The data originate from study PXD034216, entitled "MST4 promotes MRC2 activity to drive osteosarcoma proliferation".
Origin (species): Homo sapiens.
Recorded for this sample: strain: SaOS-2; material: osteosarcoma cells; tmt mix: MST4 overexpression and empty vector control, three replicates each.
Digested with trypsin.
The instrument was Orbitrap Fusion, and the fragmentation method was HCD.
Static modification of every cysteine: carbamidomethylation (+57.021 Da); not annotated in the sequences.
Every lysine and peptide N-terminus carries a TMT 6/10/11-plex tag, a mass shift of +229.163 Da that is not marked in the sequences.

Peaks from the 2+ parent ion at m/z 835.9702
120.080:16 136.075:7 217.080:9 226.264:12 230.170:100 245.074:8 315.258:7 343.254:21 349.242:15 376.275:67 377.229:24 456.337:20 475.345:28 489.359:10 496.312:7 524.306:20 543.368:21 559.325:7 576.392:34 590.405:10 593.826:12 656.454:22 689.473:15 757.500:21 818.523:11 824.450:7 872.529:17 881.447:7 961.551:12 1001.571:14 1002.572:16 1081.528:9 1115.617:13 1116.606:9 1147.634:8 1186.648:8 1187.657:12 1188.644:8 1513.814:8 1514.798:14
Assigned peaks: 376.275 [y1], 489.359 [y2], 590.405 [y3], 961.551 [y7], 1147.634 [y8], 524.306 [b2], 881.447 [b5], 1081.528 [b7], 349.242 [a1], 496.312 [a2], 120.080 [immonium F], 230.170 [cleaved tag]
Call: FFWGNAETLK
P(correct): 0.99
Modified residues: only the fixed ones
Calculated monoisotopic mass: 1669.9234 Da
Matched intensity: 41%
Cleavages seen: 6 of 9
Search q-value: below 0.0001
Protein's organism: Homo sapiens
Neutral mass: 1669.926 Da